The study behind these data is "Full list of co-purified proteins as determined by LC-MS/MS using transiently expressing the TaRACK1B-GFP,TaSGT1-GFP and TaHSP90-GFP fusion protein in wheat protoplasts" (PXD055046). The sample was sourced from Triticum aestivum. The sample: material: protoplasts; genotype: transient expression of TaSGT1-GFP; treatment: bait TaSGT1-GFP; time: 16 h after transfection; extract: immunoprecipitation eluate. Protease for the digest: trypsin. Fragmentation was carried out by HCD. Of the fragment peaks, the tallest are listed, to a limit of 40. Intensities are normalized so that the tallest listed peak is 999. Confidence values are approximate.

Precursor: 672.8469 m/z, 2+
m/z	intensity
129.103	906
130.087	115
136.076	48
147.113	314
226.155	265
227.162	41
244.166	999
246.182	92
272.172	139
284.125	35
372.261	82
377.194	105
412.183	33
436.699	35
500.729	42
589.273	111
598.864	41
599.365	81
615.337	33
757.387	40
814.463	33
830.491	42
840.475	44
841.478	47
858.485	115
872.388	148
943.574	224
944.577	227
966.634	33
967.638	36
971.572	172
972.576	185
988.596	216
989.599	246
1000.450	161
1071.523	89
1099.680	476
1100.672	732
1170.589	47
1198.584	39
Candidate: DRGPYPADQVVK
Match probability: 99%
Other possibilities: none
Formula: C59H93N17O19; Precursor error: -3.1 ppm; Intensity explained: 30%; Bonds covered: 6 of 11; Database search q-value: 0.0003; Observed mass: 1343.679 Da; Order not shown by the fragments: R2-Y5, P6-D8
Assigned peaks: 147.113 y1 | 246.182 y2 | 615.337 y11^2+ | 589.273 b5 | 872.388 b8 | 436.699 b8^2+ | 1000.450 b9 | 500.729 b9^2+ | 1198.584 b11 | 129.103 y1-H2O | 130.087 y1-NH3 | 1170.589 a11 | 136.076 imm(Y)